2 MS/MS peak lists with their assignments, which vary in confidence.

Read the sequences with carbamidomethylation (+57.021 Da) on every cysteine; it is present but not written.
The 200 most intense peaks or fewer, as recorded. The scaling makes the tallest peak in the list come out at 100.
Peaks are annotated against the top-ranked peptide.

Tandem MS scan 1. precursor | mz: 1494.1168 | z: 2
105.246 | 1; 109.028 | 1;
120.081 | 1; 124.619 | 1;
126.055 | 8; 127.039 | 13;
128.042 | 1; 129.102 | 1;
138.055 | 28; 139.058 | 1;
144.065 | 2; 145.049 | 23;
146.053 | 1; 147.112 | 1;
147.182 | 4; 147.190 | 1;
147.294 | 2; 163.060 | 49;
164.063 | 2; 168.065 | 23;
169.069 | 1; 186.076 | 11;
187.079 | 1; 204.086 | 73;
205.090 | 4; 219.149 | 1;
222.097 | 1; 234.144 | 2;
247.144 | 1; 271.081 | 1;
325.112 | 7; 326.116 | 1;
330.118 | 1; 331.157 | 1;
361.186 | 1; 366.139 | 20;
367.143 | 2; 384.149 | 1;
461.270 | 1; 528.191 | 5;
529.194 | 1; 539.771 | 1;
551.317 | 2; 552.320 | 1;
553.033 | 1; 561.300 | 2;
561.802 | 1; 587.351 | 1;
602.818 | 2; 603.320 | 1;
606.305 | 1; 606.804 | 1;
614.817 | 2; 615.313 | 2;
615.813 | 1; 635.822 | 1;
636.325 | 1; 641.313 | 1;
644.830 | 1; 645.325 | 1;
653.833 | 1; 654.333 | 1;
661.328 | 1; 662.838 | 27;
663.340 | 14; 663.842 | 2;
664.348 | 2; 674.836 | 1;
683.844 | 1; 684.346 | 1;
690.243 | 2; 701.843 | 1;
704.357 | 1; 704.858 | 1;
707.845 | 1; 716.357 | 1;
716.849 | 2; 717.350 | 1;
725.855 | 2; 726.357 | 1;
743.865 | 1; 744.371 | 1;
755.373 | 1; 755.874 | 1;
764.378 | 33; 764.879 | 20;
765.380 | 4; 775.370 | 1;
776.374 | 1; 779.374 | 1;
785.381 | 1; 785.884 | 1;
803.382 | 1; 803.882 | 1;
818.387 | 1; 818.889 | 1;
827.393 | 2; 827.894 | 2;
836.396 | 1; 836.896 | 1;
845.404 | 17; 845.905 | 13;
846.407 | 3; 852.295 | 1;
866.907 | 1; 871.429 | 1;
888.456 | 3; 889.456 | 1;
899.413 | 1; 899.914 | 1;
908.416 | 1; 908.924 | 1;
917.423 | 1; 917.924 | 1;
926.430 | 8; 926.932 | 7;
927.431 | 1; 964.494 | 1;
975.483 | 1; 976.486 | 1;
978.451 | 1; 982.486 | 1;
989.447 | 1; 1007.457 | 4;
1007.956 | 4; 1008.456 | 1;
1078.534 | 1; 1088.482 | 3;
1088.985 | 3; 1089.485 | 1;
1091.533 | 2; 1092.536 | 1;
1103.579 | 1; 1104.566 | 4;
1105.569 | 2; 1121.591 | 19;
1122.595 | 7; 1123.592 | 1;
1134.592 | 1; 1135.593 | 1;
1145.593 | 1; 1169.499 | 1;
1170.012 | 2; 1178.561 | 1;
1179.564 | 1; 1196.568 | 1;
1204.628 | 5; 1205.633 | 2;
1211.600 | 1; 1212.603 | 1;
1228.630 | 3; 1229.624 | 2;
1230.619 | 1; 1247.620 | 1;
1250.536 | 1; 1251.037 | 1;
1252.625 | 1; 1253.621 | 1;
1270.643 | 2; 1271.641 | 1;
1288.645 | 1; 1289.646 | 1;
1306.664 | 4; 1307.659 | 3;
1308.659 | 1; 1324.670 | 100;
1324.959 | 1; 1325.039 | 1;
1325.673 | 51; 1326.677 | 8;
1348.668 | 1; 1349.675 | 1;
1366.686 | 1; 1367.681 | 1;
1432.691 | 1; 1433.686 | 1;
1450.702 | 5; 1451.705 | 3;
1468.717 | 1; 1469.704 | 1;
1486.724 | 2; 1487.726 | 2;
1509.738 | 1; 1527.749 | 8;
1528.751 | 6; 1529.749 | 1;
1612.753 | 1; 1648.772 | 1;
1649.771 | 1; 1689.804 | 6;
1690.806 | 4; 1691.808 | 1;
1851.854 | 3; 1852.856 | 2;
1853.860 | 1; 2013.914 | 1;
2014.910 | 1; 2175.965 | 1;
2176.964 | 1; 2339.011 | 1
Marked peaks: y2 at 234.144, b6 at 661.328, b8 at 888.456, y1-H2O at 129.102, a2 at 219.149, ox HexNAc fragment at 138.055, ox HexNAc fragment at 144.065, ox HexNAc-2H2O at 168.065, ox HexNAc-H2O at 186.076, ox HexNAc at 204.086, ox HexHexNAc at 366.139, ox Hex2HexNAc at 528.191, Y0^2+ at 561.300, Y1^2+ at 662.838, Y2^2+ at 764.378, Y3^2+ at 845.404, Y4^2+ at 926.430, Y5^2+ at 1007.457, Y0 at 1121.591, Y1 at 1324.670, Y2 at 1527.749, Y3 at 1689.804, Y4 at 1851.854, Y5 at 2013.914, ox HexNAc fragment iso1 at 139.058, ox HexNAc-2H2O iso1 at 169.069, ox HexNAc-H2O iso1 at 187.079, ox HexNAc iso1 at 205.090, ox HexHexNAc iso1 at 367.143, ox Hex2HexNAc iso1 at 529.194, Y0^2+ iso1 at 561.802, Y1^2+ iso1 at 663.340, Y1^2+ iso2 at 663.842, Y1^2+ iso3 at 664.348, Y2^2+ iso1 at 764.879, Y2^2+ iso2 at 765.380, Y3^2+ iso1 at 845.905, Y3^2+ iso2 at 846.407, b8 iso1 at 889.456, Y4^2+ iso1 at 926.932, Y4^2+ iso2 at 927.431, Y5^2+ iso1 at 1007.956, Y5^2+ iso2 at 1008.456, Y0 iso1 at 1122.595, Y0 iso2 at 1123.592, Y1 iso1 at 1325.673, Y1 iso2 at 1326.677, Y2 iso1 at 1528.751, Y2 iso2 at 1529.749, Y3 iso1 at 1690.806, Y3 iso2 at 1691.808, Y4 iso1 at 1852.856, Y4 iso2 at 1853.860, Y5 iso1 at 2014.910
Proposed peptide: VFNGKDN(+1864.63)ISK via the M+1 peak
Estimated confidence: good

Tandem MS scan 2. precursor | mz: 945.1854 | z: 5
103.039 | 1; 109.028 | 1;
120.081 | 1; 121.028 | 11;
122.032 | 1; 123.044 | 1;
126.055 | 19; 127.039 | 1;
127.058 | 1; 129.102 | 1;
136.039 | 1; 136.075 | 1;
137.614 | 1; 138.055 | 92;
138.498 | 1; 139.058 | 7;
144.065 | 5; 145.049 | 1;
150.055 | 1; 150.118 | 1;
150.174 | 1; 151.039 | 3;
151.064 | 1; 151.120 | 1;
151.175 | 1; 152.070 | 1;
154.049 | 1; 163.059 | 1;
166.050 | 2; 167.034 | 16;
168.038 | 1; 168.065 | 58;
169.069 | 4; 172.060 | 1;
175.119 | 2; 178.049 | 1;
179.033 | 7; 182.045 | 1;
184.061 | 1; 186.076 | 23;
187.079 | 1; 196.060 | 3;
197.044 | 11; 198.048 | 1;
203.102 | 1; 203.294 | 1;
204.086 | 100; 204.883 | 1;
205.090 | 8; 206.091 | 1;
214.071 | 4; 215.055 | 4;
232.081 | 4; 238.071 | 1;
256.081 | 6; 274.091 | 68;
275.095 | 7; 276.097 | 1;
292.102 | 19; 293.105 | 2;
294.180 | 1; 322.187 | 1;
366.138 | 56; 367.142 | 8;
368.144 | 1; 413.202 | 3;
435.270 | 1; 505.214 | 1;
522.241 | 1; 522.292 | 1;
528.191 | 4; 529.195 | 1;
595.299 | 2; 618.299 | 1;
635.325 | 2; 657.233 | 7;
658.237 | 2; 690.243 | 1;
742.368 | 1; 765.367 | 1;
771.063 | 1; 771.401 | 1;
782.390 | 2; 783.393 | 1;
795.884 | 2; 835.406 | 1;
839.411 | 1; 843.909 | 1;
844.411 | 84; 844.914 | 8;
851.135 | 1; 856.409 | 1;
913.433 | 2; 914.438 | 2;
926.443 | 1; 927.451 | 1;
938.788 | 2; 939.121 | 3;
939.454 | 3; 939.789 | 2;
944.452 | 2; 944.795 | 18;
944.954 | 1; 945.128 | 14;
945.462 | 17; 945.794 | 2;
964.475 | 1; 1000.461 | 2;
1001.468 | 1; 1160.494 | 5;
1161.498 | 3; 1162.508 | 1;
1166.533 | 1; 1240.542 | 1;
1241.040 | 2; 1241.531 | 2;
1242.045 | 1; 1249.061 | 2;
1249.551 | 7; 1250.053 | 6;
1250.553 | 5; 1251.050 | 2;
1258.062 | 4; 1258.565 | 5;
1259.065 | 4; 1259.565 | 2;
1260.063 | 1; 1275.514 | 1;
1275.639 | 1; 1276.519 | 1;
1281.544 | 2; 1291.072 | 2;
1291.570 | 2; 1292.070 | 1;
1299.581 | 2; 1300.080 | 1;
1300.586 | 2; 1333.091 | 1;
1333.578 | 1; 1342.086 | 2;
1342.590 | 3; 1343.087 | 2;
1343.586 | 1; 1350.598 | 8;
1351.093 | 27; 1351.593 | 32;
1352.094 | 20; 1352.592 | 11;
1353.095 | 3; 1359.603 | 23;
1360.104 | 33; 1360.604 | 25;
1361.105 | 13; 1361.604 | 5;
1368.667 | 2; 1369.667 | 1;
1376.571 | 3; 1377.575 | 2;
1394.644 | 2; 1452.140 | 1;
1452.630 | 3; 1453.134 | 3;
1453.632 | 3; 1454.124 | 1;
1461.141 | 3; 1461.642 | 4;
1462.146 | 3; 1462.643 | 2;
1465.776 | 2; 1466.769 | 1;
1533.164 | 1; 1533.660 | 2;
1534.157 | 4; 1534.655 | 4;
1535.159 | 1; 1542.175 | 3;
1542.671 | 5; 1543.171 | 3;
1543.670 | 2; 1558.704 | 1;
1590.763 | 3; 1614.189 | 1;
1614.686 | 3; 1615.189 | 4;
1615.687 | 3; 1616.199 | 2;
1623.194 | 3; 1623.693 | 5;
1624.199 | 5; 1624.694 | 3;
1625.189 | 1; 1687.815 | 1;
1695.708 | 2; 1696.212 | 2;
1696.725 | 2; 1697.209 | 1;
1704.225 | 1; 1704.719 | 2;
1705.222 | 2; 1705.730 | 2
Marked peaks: nothing assigned
Proposed peptide: unidentified

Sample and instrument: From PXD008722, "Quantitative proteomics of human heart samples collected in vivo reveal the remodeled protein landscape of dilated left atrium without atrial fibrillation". Sample from Homo sapiens. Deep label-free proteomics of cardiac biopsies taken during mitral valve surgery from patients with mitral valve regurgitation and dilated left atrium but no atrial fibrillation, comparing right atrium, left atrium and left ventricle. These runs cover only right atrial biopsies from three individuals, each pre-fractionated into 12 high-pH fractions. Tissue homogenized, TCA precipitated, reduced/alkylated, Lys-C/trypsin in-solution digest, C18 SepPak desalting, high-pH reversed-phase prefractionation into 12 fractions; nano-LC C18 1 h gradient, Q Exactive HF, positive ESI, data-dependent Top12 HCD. Sample conditions: material: right atrium biopsy; clinical group: mitral valve regurgitation; fraction: 12. The sample was digested using trypsin. Tandem mass spectra were obtained by HCD.